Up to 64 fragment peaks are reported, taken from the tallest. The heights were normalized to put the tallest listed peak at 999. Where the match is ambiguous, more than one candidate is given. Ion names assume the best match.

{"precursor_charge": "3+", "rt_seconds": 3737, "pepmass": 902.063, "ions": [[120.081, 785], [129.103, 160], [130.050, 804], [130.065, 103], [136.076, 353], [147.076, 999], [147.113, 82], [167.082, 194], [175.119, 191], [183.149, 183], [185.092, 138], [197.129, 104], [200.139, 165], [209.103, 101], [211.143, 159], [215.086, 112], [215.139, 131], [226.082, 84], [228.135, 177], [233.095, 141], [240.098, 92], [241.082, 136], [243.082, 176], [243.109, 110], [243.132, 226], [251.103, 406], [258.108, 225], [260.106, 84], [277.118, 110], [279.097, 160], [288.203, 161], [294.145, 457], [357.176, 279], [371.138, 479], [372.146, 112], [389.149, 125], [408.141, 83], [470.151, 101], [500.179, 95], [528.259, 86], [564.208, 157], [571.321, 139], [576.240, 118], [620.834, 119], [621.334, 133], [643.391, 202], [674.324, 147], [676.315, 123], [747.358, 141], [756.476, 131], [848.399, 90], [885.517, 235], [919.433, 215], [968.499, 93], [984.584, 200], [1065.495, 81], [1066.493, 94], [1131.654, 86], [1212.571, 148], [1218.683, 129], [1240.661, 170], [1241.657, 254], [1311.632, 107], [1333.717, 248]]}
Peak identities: 147.076: y1 | 130.050: y1-NH3 | 120.081: immonium F | 371.138: b3-H2O | 294.145: y2 | 251.103: int(DY-CO) | 136.076: immonium Y | 258.108: int(QE) | 243.082: b2-H2O | 279.097: int(DY) | 1212.571: y10 | 674.324: y6 | 233.095: a2 | 389.149: b3 | 243.109: int(QN) | 277.118: y2-NH3 | 1311.632: y11 | 209.103: int(HA) | 500.179: b4-H2O | 1066.493: y9+i | 240.098: int(QE-H2O) | 260.106: int(MQ) | 1065.495: y9
Likeliest peptide: EMQENDASM[Oxidation]QNVVFDYLHATAFQ (confidence 90%)
Modifications: oxidation on M9
Cleavages seen: 7 of 22
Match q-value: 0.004
Species: Mus musculus
Precursor neutral mass: 2703.167 Da
Cleavage: one end was not made by the enzyme

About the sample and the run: The sample was obtained from Mus musculus. The protease here was trypsin. How were the spectra acquired? On Q Exactive HF, using HCD.